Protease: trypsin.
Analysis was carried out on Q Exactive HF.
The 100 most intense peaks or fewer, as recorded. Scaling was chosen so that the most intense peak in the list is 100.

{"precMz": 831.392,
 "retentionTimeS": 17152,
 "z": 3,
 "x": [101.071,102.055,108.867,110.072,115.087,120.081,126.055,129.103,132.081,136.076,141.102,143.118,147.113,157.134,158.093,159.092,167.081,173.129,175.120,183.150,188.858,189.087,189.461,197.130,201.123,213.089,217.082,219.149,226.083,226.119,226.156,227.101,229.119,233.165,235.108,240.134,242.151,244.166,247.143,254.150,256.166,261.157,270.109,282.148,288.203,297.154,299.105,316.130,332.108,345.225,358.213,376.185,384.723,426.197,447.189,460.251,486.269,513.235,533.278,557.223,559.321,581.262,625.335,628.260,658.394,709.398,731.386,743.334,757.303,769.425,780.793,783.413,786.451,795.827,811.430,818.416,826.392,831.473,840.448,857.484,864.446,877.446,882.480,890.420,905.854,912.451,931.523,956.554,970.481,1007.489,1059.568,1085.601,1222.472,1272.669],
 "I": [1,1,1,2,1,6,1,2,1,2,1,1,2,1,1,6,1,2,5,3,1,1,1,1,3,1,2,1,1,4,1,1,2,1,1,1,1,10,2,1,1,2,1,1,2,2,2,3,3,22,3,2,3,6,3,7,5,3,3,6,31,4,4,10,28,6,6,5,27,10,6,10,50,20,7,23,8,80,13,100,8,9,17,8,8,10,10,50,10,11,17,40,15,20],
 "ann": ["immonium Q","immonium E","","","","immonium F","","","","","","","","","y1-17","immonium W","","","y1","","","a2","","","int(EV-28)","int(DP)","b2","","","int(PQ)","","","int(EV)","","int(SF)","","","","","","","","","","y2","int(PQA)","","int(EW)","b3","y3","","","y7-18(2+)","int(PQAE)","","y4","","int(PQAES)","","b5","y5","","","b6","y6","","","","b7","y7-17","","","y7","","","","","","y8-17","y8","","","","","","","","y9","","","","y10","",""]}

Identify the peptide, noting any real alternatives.
SEDPQAESFTEWEVAQVVDGLR (99%)

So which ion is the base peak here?
Assignment for m/z 857.484: y8, i.e. the last 8 residues (AQVVDGLR), charge 1+.

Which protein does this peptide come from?
Creatinase domain-containing protein (TGVEG_261600, V4ZDK2, Toxoplasma gondii), residues 588 to 609 (shared; other genes: 1).

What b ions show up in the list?
b2, b3, b5, b6 and b7.